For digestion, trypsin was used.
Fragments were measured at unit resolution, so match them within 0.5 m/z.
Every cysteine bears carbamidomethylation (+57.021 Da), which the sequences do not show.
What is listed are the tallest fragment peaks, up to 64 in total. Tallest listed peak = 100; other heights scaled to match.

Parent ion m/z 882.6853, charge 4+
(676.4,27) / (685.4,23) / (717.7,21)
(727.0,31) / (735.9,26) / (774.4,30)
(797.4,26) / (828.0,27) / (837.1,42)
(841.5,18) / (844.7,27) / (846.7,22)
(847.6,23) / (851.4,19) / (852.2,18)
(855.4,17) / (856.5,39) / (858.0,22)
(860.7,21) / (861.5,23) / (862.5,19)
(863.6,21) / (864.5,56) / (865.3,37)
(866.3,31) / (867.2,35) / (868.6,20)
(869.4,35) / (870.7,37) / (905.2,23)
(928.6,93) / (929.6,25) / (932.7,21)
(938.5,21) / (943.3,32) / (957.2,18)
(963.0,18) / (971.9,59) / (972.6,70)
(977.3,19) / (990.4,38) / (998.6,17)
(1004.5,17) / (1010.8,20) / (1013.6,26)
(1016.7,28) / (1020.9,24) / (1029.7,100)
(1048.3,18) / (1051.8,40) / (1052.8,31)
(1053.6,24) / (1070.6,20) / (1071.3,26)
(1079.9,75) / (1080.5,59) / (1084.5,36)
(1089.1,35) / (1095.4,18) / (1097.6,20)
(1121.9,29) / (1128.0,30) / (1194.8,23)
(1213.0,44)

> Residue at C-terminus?
Lysine (K).

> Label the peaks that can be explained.
mz,ion
990.4,y8
928.6,y16++
971.9,y17++ +S
1029.7,y18++ +D
1080.5,y19++ +T
797.4,b8
685.4,b13++
735.9,b14++ +T
837.1,b16++ +DS
1084.5,b21++
1213.0,b23++ +KE

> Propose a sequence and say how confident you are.
HTLAGTTDSPCDLTDSPAPTEKEIQFILNEVK (prob. 0.99)